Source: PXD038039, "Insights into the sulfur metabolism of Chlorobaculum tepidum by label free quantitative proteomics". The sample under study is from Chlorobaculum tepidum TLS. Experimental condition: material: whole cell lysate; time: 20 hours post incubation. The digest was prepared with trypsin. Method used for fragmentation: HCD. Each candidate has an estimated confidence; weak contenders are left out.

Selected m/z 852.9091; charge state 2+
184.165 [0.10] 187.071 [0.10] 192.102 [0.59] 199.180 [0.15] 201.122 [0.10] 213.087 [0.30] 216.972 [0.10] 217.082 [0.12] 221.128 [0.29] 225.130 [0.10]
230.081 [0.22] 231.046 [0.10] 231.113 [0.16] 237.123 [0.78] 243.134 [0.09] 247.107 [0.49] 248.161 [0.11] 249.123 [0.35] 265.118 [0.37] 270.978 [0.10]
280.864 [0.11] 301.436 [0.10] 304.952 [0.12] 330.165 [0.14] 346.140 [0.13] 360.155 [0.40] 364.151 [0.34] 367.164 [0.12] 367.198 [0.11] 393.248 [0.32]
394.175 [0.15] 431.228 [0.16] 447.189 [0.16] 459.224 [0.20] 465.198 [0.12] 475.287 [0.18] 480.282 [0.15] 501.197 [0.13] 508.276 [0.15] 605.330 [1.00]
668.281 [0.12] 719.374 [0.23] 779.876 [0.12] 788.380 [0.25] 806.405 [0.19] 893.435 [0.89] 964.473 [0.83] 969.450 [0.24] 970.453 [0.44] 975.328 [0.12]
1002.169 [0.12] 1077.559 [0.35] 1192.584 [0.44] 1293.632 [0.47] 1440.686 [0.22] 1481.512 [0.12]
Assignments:
- y_3, 393.25
- y_4, 508.28
- y_5, 605.33
- y_6, 719.37
- y_7, 806.41
- y_8, 893.44
- y_9, 964.47
- y_10, 1077.56
- y_11, 1192.58
- y_12, 1293.63
- b_2, 265.12
- b_2-H2O, 247.11
- b_3-H2O, 394.18
- a_2, 237.12
- PD internal, 213.09
- TD internal, 217.08
- TF-CO internal, 221.13
- TF-H2O internal, 231.11
- TF internal, 249.12
- TDL internal, 330.17
- FTD-H2O internal, 346.14
- PDF internal, 360.16
- FTD internal, 364.15
- PDFV internal, 459.22
- TFTD internal, 465.20
First choice: YTFTDLASSNPDFVK
Confidence: 99%
Also possible: none close
Modified residues: none; Molecular formula: C78H113N17O26; Calculated monoisotopic mass: 1703.8043 Da; Precursor error: -0.4 ppm; Share of listed intensity explained: 65%; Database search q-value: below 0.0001; Protein: Acetolactate synthase (ilvB, Q8KER5); Species: Chlorobaculum tepidum; Neutral mass: 1703.804 Da